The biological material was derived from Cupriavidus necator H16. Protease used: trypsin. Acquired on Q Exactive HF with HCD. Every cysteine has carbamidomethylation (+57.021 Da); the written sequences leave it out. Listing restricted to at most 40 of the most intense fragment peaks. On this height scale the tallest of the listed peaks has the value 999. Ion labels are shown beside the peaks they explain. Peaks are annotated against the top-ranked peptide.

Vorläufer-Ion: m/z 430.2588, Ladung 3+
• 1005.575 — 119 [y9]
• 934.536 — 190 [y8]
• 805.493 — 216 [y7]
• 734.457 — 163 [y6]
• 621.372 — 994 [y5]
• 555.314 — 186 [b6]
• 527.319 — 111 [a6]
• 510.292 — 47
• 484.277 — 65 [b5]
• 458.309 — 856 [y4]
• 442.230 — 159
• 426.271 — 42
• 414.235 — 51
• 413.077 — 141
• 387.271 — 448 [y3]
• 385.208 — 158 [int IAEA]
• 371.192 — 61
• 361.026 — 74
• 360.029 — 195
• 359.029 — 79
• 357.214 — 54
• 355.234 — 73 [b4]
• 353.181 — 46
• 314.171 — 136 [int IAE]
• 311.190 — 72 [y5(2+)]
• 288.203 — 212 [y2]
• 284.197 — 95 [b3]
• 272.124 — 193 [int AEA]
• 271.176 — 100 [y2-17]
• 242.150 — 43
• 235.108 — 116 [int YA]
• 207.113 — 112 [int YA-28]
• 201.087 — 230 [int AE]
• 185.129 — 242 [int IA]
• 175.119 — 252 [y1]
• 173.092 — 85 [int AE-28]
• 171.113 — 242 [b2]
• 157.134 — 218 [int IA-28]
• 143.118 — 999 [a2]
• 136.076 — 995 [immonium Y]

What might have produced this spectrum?
GIIAEAIYAVLR
Conf.: almost certain, 99%
Close rivals: none

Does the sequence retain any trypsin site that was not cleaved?
None were missed.

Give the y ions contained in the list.
y1, y2, y3, y4, y5, y6, y7, y8 and y9.

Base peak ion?
Ion: a2. m/z: 143.118. Corresponds to the first 2 residues (GI), charge 1+, minus CO.